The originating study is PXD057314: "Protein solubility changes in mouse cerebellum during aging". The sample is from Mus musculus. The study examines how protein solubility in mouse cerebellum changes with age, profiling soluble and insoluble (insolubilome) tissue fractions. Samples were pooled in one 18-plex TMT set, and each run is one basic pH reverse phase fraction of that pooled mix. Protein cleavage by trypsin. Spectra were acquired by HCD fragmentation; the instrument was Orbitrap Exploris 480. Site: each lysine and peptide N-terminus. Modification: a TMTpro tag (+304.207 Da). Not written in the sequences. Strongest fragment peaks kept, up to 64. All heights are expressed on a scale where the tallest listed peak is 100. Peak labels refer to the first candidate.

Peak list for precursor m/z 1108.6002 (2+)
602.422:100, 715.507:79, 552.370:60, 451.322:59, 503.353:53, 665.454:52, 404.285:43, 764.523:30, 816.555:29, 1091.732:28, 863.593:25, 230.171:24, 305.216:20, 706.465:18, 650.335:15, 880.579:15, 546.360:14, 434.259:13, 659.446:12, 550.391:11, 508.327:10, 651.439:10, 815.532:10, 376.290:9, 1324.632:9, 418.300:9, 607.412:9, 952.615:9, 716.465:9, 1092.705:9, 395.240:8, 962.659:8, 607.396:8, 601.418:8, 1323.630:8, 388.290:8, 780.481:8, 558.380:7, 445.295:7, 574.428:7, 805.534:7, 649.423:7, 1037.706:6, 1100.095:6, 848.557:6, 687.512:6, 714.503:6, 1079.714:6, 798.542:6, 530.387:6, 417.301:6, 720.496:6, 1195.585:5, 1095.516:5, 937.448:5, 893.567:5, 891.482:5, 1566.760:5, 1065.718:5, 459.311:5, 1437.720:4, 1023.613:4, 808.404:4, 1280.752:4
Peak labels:
y1 +K 451.322
y2 +V 550.391
y3 +T 651.439
y4 +E 780.481
y5 +I 893.567
b1 +E 434.259
b3 +TD 650.335
b5 +GT 808.404
b6 +E 937.448
b8 +GT 1095.516
b10 +VE 1323.630
whole tag 305.216
b10 M+1 1324.632
Candidates, best first:
1. ETDGTEGTVEIETVK: 90%
Elemental formula: C82[13C]14H160N18[15N]4O36
Calculated monoisotopic mass: 2215.1717 Da
Share of listed intensity explained: 17%
Protein: Protein phosphatase 1E (Ppm1e, Q80TL0)
Residues: 183-197
Residues the ladder does not order: T2-D3, G4-T5, G7-T8, V9-E10